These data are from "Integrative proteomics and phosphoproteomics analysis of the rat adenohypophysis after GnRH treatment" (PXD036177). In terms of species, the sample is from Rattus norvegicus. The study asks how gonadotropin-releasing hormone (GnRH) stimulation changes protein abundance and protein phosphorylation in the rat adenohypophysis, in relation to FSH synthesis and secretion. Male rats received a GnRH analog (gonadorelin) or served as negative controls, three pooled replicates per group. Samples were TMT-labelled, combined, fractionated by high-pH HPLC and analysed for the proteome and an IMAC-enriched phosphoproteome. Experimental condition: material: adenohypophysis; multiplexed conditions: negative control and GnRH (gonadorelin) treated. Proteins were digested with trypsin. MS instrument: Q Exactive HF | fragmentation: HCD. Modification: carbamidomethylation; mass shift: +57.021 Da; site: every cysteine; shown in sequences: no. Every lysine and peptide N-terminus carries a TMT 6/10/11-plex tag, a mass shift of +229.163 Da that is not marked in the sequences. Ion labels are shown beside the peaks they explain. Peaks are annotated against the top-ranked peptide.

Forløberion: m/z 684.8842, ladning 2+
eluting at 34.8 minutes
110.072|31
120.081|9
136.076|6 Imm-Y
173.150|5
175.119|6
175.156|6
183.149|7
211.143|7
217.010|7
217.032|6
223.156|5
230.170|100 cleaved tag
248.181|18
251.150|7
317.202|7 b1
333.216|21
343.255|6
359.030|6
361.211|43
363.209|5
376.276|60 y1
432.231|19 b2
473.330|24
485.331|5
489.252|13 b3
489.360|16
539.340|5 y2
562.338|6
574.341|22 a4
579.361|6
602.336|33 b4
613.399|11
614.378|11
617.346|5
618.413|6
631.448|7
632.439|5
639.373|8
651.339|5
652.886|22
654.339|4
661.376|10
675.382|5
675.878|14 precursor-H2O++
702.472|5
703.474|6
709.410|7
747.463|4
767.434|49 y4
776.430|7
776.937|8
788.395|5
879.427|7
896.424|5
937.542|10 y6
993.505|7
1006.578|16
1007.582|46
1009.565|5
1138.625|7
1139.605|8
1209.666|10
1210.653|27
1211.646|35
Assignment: SDGIPMYK (confidence 99%)
Molecular formula: C56[13C]8H103N11[15N]2O17S
Calculated mass: 1367.7525 Da
Precursor mass error: +1.0 ppm
Backbone bonds with an ion: 6 of 7
Observed mass: 1367.754 Da